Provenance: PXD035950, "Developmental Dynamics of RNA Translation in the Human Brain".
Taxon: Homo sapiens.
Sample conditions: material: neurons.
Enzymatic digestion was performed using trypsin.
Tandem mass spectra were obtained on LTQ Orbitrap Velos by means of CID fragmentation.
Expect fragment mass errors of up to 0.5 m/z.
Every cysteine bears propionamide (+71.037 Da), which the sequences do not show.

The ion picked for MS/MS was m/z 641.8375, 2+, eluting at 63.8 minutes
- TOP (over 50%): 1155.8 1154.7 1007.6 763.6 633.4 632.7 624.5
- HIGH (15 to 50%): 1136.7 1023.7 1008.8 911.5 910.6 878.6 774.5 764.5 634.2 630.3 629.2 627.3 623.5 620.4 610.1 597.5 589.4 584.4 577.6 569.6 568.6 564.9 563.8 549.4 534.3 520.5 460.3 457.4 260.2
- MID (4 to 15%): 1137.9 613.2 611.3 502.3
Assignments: 260.2: y2, 502.3: b4-H2O, 520.5: y4, 632.7: parent-H2O^2+, 763.6: y6, 764.5: y6 isotope, 878.6: y7, 910.6: b7, 1007.6: y8, 1008.8: y8 isotope, 1023.7: b8, 1136.7: b9, 1154.7: y9, 1155.8: y9 isotope
Proposed peptide: KFEDENFILK
Match confidence: near certain, 99%
PTMs: none | Molecular formula: C60H91N13O18 | Theoretical neutral mass: 1281.6605 Da | Matched intensity: 46% | Cleavages seen: 8 of 9 | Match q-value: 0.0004 | Species: Homo sapiens | Order taken from the database: E5-N6